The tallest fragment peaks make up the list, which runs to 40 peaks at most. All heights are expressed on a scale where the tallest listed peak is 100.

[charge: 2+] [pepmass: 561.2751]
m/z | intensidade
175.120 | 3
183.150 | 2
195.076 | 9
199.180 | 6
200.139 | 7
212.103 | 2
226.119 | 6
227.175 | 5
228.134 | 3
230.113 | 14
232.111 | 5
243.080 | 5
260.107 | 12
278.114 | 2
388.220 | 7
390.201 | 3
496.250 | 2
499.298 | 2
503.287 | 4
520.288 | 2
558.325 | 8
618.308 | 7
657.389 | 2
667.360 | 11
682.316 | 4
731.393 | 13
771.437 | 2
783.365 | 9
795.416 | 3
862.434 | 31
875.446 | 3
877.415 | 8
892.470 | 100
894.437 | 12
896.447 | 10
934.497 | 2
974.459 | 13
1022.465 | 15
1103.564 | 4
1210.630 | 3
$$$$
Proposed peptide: VC[Carbamidomethyl]MLDINEK (90%)
Modified residues: carbamidomethylation on C2
Molecular formula: C46H80N12O16S2
Calculated monoisotopic mass: 1120.5257 Da
Precursor error: +8.9 ppm
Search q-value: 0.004
Observed mass: 1120.536 Da
Order not fixed by the main ion series: N7-K9
Ions assigned: 232.111 a2+; 260.107 b2+; 390.201 y3+; 503.287 y4+; 618.308 y5+; 731.393 y6+; 862.434 y7+; 1022.465 y8+

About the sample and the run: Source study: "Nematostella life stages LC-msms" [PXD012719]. Sample species: Nematostella vectensis. Digestion enzyme: trypsin. Spectra were acquired on Q Exactive. Charge deconvolution was applied to those fragments whose charge was readable.